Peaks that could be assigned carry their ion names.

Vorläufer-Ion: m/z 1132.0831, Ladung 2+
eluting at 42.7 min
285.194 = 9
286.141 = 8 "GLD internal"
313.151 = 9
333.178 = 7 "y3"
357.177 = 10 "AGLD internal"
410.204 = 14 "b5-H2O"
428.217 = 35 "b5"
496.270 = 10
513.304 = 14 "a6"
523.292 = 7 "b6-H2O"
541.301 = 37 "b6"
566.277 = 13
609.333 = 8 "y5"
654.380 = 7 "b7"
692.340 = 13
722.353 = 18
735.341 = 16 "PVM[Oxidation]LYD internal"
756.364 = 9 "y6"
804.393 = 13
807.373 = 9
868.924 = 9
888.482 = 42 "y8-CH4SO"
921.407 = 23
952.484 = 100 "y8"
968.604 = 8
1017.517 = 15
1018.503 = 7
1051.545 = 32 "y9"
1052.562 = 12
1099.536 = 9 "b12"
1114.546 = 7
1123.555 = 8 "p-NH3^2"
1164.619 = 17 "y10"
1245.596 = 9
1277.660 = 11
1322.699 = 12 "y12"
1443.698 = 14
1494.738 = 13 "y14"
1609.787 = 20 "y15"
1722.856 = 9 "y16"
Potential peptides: {"AAGLDIIDGDSAIVPVM[Oxidation]LYDAK": "secure"}
PTMs: oxidation on M17 | Chemical formula: C100H163N23O34S | Calculated mass: 2262.1454 Da | Share of listed intensity explained: 68% | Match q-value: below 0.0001 | Observed mass: 2262.152 Da | Order not shown by the fragments: A1-D5, G9-D10, S11-A12, P15-V16, L18-Y19, D20-K22

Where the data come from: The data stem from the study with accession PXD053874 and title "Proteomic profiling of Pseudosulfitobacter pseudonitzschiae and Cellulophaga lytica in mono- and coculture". Species listed for the study: Cellulophaga lytica and Pseudosulfitobacter pseudonitzschiae. The digestion used trypsin. The mass spectrometer used was Orbitrap Exploris 480, with HCD as the fragmentation method.